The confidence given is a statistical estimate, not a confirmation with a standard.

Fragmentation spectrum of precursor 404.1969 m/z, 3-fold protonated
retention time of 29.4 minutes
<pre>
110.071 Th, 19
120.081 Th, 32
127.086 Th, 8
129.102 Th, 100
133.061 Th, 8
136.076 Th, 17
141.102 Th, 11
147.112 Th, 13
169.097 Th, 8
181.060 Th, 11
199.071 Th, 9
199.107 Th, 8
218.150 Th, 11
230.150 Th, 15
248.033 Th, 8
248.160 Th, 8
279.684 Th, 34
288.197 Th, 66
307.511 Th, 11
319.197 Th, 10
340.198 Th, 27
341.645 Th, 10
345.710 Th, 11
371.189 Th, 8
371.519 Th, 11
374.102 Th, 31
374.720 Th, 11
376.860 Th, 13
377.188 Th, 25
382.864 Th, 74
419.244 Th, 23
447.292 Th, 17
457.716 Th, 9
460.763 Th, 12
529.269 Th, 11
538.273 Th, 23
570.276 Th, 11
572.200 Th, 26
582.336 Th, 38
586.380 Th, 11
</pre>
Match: [-17.0265]-QDM[+15.9949]FDKKTKA
Confidence in the match: 99%
PTMs: cyclisation to pyroglutamate on the N-terminus and oxidation on M3 | Calculated monoisotopic mass: 1209.5700 Da | Explained intensity: 42% | Bond coverage: 6 of 9 | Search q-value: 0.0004 | Measured neutral mass: 1209.569 Da | Order not fixed by the main ion series: Q1-M3, K9-A10
Identified fragments:
120.081  immonium F
199.071  a2
218.150  y2
279.684  y5-NH3++
288.197  y5++
319.197  y3
345.710  y6++
374.102  b3
382.864  p-CH4SO+++
419.244  y7++
447.292  y4
572.200  b5-CH4SO

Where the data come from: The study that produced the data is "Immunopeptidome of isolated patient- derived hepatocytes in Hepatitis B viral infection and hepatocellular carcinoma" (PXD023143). organism=Homo sapiens. Sample conditions: extract: HLA-I bound peptides (immunoprecipitation). The spectra come from peptides that were not subjected to protease digestion. The instrument was Orbitrap Fusion Lumos, and the fragmentation method was HCD.